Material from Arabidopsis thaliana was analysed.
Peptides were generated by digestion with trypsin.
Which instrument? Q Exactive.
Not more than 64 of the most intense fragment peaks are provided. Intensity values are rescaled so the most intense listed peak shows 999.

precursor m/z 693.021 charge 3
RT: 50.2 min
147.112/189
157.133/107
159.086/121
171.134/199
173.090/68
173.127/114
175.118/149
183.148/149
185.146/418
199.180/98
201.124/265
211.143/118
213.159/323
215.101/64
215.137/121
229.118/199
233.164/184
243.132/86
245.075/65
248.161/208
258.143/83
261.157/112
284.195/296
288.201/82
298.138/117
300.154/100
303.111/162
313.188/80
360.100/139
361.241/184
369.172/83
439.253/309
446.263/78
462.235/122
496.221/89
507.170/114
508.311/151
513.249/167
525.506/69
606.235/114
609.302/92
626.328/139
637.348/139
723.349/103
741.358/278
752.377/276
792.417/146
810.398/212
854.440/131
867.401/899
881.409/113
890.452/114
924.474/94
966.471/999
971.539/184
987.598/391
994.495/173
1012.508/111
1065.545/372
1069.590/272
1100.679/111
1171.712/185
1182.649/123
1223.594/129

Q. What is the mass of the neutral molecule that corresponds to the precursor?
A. The expression (m/z − 1.00728) × 3 evaluates to 2076.041 Da.

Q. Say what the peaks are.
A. 147.112 y1 +K | 248.161 y2 +T | 361.241 y3 +L | 508.311 y4 +F | 637.348 y5 +E | 752.377 y6 +D | 867.401 y7 +D | 966.471 y8 +V | 1065.545 y9 +V | 1223.594 y11 +SA | 303.111 b3 +MGN | 513.249 b5 +PL | 626.328 b6 +L | 741.358 b7 +D | 854.440 b8 +I | 1012.508 b10 +SA | 496.221 b5-17 | 609.302 b6-17 | 723.349 b7-18 | 994.495 b10-18 | 173.127 internal IS-28 | 183.148 internal PL-28 | 201.124 internal IS | 211.143 internal PL | 215.101 internal VD | 215.137 internal LT | 229.118 internal LD | 233.164 internal FL-28 | 245.075 internal DE | 258.143 internal SAV | 261.157 internal FL | 360.100 internal DDE | 439.253 internal PLLD | 507.170 internal DDEF

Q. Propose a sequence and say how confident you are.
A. MGNPLLDISAVVDDEFLTK
Confidence: 99%

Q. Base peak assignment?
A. m/z 966.471 is y8: the last 8 residues (VDDEFLTK), charge 1+.

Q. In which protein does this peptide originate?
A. Adenosine kinase 2 (ADK2, Q9LZG0), residues 14 to 32; it is shared, with other genes numbering 3.

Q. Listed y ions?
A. y1, y2, y3, y4, y5, y6, y7, y8, y9 and y11.

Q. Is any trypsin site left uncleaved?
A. None.